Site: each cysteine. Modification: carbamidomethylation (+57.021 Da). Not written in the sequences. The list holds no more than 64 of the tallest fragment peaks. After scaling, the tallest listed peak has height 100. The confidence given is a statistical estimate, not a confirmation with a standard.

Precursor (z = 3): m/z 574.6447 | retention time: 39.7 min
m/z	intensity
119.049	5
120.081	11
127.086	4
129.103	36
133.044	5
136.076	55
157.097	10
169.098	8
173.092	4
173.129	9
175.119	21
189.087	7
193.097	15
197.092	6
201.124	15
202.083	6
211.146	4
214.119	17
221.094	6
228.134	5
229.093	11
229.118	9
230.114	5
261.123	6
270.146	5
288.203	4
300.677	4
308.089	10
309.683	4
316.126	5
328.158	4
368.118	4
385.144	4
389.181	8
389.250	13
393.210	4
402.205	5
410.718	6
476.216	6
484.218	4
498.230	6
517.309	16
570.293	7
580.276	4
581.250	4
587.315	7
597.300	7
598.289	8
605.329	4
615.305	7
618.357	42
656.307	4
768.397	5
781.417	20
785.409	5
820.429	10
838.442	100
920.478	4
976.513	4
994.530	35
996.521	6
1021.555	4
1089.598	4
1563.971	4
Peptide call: VNNSSLIGVGYTQTLR
Certainty: 0.99
Modifications: none
Chemical formula: C74H124N22O25
Precursor mass error: +0.9 ppm
Explained intensity: 77%
Bond coverage: 12 of 15
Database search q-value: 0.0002
Protein: Non-selective voltage-gated ion channel VDAC2 (VDAC2, P45880)
Protein positions: 248-263
Taxon: Homo sapiens
Precursor neutral mass: 1720.912 Da
Interpreted peaks: internal GV-28 at 129.103, Imm-Y at 136.076, internal GV at 157.097, internal SL-28 at 173.129, y1 at 175.119, internal GY-28 at 193.097, b2-17 at 197.092, internal SL at 201.124, internal NS at 202.083, b2 at 214.119, internal GY at 221.094, internal NN at 229.093, internal TQ at 230.114, y2 at 288.203, y5-18(2+) at 300.677, y5(2+) at 309.683, internal NNS at 316.126, b3 at 328.158, y3 at 389.250, y7-18(2+) at 410.718, b5-18 at 484.218, y4 at 517.309, a6 at 587.315, b6-18 at 597.300, b6-17 at 598.289, b6 at 615.305, y5 at 618.357, b8-17 at 768.397, y6 at 781.417, b8 at 785.409, y7-18 at 820.429, y7 at 838.442, y8-17 at 920.478, y9-18 at 976.513, y9 at 994.530, y10-18 at 1089.598

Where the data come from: Organism: Homo sapiens. The study asks which human colorectal cancer cell surface receptor binds the Fusobacterium nucleatum adhesin RadD. Biotinylated membrane proteins from wild type or radD-deleted F. nucleatum were immobilised on streptavidin resin as bait and incubated with HCT116 cell membrane proteins. The bound proteins were then identified by mass spectrometry. Conditions of this sample: strain: HCT116 (prey membrane proteins); material: streptavidin pull-down eluate; genotype: wild type F. nucleatum bait; treatment: bait: biotinylated F. nucleatum membrane proteins. Peptides were produced with trypsin as the protease. Peptides were fragmented with HCD and the spectra were recorded on Q Exactive HF.